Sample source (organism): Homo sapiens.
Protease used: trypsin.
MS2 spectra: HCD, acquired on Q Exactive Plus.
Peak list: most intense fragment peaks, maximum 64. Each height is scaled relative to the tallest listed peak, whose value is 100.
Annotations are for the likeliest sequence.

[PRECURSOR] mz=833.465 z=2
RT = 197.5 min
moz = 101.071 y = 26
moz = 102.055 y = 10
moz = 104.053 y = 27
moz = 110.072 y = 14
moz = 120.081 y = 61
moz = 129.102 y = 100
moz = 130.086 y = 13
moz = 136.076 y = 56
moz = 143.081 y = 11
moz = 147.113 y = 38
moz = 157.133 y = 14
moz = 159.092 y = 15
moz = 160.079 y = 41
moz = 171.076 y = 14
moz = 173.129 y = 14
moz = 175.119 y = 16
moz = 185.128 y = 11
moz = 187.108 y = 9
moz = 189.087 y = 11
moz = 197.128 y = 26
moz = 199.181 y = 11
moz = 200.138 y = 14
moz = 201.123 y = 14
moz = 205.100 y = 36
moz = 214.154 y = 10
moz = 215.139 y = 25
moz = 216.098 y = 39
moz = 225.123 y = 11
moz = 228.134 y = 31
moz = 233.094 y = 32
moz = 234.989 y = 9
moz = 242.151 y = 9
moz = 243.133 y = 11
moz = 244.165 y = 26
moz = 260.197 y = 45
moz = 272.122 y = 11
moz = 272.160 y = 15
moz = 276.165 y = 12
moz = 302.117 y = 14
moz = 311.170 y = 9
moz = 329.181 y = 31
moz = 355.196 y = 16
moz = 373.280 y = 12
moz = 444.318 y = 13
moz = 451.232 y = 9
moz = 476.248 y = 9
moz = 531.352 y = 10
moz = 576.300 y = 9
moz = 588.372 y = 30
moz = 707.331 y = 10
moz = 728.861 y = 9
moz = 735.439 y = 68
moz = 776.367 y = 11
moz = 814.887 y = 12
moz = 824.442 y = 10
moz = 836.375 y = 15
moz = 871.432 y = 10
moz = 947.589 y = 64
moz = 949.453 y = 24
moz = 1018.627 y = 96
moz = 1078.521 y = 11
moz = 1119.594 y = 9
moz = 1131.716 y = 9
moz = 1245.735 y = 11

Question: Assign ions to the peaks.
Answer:
- y1, 147.113
- y2, 260.197
- y3, 373.280
- y4, 444.318
- y5, 531.352
- y6, 588.372
- y7, 735.439
- y9, 947.589
- y10, 1018.627
- y11, 1131.716
- b2, 233.094
- y1-18, 129.102
- y1-17, 130.086
- b3-18, 302.117
- a2, 205.100
- LA-28 internal, 157.133
- TS-18 internal, 171.076
- LA internal, 185.128
- TS internal, 189.087
- NL-28 internal, 200.138
- TN internal, 216.098
- NL internal, 228.134
- SAL internal, 272.160
- TNL-18 internal, 311.170
- TNL internal, 329.181
- immonium M, 104.053
- immonium F, 120.081

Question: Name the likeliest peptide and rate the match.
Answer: MTSTNLALVFGSALLK - 99%

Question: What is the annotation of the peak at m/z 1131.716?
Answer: m/z 1131.716 is assigned as y11, that is, the last 11 residues (LALVFGSALLK), charge 1+.

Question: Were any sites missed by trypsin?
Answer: Missed sites: 0.

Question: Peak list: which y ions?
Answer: y1, y2, y3, y4, y5, y6, y7, y9, y10 and y11.

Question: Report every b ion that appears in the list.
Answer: b2.